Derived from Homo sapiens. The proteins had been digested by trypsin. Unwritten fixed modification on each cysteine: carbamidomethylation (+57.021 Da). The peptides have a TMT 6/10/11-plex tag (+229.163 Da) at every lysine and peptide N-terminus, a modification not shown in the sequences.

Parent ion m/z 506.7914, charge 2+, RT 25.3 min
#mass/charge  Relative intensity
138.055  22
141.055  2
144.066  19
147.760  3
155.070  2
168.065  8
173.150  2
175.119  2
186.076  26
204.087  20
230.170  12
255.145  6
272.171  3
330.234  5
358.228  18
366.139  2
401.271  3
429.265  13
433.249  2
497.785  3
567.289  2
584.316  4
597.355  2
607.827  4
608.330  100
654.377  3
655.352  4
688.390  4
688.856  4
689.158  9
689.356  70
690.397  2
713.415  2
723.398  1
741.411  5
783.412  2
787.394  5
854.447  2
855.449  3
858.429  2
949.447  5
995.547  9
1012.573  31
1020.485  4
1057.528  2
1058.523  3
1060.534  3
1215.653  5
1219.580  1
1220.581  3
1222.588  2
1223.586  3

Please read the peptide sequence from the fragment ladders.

The 2+ precursor at m/z 506.7914 corresponds to a neutral mass of 1011.568 Da.

From the C-terminus, the y series, with water plus one proton (19.018) as its origin:
y1 175.119: +156.101 = R
y2 272.171: +97.052 = P
y? 584.316: +312.145 = an unresolved gap
y? 655.352: +71.036 = A
Gap from the last y ion to MH+: 357.22 = Q with the terminal +229.16

b series, N-terminal residue first, counted from a proton (1.007):
b1 358.228: +357.221 = Q with the terminal +229.16
b2 429.265: +71.037 = A
b4 597.355: +168.090 = a gap (could be A + P, in either order)
b5 654.377: +57.022 = G
b6 741.411: +87.034 = S
Whole peptide (MH+, less water) minus the last b ion: 253.15 = a gap (could be P + R, in either order)

What the steps support is QA[168.090]GSPR; they leave the rest open.

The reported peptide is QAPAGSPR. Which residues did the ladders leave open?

The gap of 168.090 is PA, calculated 168.090.
Its calculated mass is 1011.566 Da, and the precursor gives 1011.568.

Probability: 0.99
Peak assignments:
y1	175.12
tag ion	230.17
y2-NH3	255.15
y2	272.17
a1	330.23
b1	358.23
a2	401.27
b2	429.27
p-H2O^2	497.79
y6-NH3	567.29
y6	584.32
b4	597.36
b5	654.38
y7	655.35
a6	713.42
b6-H2O	723.40
b6	741.41
p	1012.57